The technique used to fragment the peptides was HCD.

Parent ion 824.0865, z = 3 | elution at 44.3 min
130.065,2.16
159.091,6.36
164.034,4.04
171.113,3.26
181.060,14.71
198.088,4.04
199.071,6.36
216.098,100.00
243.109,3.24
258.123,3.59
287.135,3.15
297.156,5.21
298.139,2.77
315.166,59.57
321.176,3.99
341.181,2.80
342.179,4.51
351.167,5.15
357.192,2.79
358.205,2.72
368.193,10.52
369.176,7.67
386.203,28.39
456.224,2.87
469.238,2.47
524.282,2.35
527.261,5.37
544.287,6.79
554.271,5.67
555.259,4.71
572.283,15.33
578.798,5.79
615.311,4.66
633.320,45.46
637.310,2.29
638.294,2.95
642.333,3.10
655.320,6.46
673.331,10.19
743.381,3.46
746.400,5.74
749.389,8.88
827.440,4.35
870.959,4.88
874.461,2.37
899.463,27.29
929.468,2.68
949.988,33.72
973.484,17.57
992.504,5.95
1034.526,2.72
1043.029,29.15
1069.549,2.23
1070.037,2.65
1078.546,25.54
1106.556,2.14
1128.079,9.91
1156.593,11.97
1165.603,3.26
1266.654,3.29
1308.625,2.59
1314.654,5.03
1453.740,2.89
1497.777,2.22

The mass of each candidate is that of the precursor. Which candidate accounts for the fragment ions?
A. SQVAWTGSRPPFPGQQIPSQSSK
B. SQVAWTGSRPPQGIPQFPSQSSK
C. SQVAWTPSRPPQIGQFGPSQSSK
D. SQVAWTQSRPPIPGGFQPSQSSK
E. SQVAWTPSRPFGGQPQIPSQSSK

Answer: A (SQVAWTGSRPPFPGQQIPSQSSK).

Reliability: 0.99
Explained peaks:
159.09  imm(W)
171.11  int VA
198.09  b(2)-18
199.07  b(2)-17
216.10  b(2)
258.12  int AW
297.16  b(3)-18
298.14  b(3)-17
315.17  b(3)
321.18  y(3)
342.18  int PPF
357.19  int VAW
358.21  a(4)
368.19  b(4)-18
369.18  b(4)-17
386.20  b(4)
524.28  int PGQQI
527.26  b(10)-17^2+
544.29  a(5)
554.27  b(5)-18
555.26  b(5)-17
572.28  b(5)
578.80  y(11)^2+
615.31  y(6)-18
633.32  y(6)
655.32  b(6)-18
673.33  b(6)
746.40  y(7)
749.39  y(14)^2+
827.44  y(15)^2+
870.96  y(16)^2+
874.46  y(8)
899.46  y(17)^2+
949.99  y(18)^2+
973.48  b(9)
1043.03  y(19)^2+
1069.55  y(20)-18^2+
1070.04  y(20)-17^2+
1078.55  y(20)^2+
1128.08  y(21)^2+
1156.59  y(11)
1314.65  b(12)
1497.78  y(14)